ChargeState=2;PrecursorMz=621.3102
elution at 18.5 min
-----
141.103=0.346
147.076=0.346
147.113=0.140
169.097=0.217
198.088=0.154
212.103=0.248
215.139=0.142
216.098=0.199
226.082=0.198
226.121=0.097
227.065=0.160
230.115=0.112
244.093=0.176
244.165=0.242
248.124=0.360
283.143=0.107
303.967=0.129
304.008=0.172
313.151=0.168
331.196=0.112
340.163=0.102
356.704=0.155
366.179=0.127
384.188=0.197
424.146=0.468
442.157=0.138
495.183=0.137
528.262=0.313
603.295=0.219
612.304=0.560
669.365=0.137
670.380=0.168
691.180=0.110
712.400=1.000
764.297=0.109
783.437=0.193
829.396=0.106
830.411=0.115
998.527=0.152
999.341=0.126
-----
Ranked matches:
* QDGGTAPAAAASPK	0.90
Modified residues: none
Intensity explained: 51%
Neutral mass: 1240.606 Da
Fragment matches:
147.113 y1+ +K
244.165 y2+ +P
331.196 y3+ +S
712.400 y8+
356.704 y8++
783.437 y9+ +A
998.527 y12+ +GGT
244.093 b2+ +QD
226.082 b2-H2O+
227.065 b2-NH3+
442.157 b5-NH3+
216.098 a2+
612.304 precursor-H2O++
141.103 internal AP-CO
169.097 internal AP
212.103 internal GTA-H2O
230.115 internal GTA

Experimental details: Source organism: Bos taurus. The sample: material: testes parenchyma. Proteins were digested with trypsin. MS instrument: Q Exactive | fragmentation: HCD.